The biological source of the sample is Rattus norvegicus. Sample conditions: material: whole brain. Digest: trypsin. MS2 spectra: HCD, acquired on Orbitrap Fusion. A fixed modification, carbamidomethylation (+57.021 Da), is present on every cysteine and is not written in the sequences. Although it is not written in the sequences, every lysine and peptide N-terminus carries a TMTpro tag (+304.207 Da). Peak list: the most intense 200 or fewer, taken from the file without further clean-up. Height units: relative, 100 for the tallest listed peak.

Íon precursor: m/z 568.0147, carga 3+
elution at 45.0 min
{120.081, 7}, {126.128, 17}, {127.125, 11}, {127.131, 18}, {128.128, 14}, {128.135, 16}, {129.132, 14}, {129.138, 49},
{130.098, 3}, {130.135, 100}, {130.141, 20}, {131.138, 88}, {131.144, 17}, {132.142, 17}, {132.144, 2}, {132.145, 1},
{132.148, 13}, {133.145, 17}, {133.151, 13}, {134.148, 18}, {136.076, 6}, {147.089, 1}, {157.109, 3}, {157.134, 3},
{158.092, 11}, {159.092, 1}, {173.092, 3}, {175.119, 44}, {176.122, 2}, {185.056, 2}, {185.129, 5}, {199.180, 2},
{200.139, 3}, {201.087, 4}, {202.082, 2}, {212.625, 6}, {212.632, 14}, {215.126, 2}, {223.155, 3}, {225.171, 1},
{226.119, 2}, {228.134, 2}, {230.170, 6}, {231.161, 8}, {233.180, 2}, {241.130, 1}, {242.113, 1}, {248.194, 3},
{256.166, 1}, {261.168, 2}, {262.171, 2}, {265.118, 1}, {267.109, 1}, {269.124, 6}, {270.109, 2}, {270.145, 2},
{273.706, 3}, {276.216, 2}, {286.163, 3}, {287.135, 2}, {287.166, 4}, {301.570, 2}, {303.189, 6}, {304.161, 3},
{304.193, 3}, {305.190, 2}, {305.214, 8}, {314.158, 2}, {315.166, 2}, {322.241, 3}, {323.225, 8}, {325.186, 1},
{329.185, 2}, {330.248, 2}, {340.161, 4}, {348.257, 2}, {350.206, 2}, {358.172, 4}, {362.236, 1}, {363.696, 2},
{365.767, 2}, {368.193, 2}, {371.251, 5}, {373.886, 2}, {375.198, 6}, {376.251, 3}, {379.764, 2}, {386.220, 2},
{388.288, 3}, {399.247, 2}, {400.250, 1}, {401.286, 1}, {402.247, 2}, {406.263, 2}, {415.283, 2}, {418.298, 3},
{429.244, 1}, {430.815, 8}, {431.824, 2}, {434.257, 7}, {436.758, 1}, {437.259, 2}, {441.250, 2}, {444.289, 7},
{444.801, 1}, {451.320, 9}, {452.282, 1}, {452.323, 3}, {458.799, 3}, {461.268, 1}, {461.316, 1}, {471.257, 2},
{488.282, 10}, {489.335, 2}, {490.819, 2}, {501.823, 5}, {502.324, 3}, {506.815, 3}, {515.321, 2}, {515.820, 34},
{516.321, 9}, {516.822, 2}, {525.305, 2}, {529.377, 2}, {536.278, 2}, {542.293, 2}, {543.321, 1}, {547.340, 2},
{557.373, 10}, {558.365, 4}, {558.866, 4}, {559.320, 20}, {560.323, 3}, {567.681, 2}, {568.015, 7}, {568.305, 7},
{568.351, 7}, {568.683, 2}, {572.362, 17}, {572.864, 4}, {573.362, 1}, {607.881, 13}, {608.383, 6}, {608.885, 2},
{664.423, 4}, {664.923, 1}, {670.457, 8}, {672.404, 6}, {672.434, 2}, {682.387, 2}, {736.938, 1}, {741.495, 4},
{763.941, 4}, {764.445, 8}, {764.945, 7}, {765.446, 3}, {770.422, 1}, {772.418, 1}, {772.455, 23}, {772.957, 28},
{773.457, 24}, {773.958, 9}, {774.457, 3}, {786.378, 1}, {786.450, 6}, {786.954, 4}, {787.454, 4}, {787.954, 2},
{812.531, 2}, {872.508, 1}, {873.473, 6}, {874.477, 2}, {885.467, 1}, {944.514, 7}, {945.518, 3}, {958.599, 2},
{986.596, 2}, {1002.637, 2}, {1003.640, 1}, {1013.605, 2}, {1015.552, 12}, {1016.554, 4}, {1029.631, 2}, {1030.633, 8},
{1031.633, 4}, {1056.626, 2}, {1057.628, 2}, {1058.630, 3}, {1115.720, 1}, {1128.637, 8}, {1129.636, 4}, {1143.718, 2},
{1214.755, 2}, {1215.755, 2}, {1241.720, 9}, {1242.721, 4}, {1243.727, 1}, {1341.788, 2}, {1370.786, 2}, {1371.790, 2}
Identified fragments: 126.128 is reporter ion, 127.125 is reporter ion, 127.131 is reporter ion, 128.128 is reporter ion, 128.135 is reporter ion, 129.132 is reporter ion, 129.138 is reporter ion, 130.135 is reporter ion, 130.141 is reporter ion, 131.138 is reporter ion, 131.144 is reporter ion, 132.142 is reporter ion, 132.144 is reporter ion, 132.145 is reporter ion, 132.148 is reporter ion, 133.145 is reporter ion, 133.151 is reporter ion, 134.148 is reporter ion, 157.109 is y1-H2O+, 157.134 is internal IA-CO, 158.092 is y1-NH3+, 173.092 is internal AE-CO, 175.119 is y1+, 176.122 is y1+ M+1, 185.129 is internal IA, 200.139 is internal NI-CO, 201.087 is internal AE, 202.082 is internal SN, 228.134 is internal NI, 231.161 is b1++, 256.166 is internal IAA, 287.135 is y2-NH3+, 304.161 is y2+, 305.214 is cleaved tag, 315.166 is internal SNI, 358.172 is y3-NH3+, 371.251 is b4-NH3++, 375.198 is y3+, 379.764 is b4++, 415.283 is b5++, 458.799 is b6++, 461.316 is b1+, 471.257 is y4-NH3+, 488.282 is y4+, 506.815 is b7-H2O++, 515.820 is b7++, 516.321 is b7++ M+1, 516.822 is b7++ M+2, 542.293 is y5-NH3+, 557.373 is b2-NH3+, 559.320 is y5+, 560.323 is y5+ M+1, 568.015 is prec+++, 568.351 is prec+++ M+1, 568.683 is prec+++ M+2, 572.362 is b8++, 572.864 is b8++ M+1, 573.362 is b8++ M+2, 607.881 is b9++, 608.383 is b9++ M+1, 608.885 is b9++ M+2, 664.423 is b10++, 664.923 is b10++ M+1, 670.457 is b3-NH3+, 672.404 is y6+, 741.495 is b4-NH3+, 786.450 is y7+, 787.454 is y7+ M+1, 812.531 is b5-NH3+, 873.473 is y8+, 874.477 is y8+ M+1, 944.514 is y9+, 945.518 is y9+ M+1, 1002.637 is a7+, 1003.640 is a7+ M+1, 1013.605 is b7-NH3+, 1015.552 is y10+, 1016.554 is y10+ M+1, 1030.633 is b7+, 1031.633 is b7+ M+1, 1115.720 is a8+, 1128.637 is y11+, 1129.636 is y11+ M+1, 1143.718 is b8+, 1214.755 is b9+, 1215.755 is b9+ M+1, 1241.720 is y12+, 1242.721 is y12+ M+1, 1243.727 is y12+ M+2
Possible peptides:
* RIIAASNIALAER 99%
PTMs: only the fixed ones; Chemical formula: C68[13C]7H133N21[15N]2O21; Error: +0.0 ppm; Backbone bonds with an ion: 12 of 12; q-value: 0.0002; Precursor neutral mass: 1701.022 Da; Order not shown by the fragments: none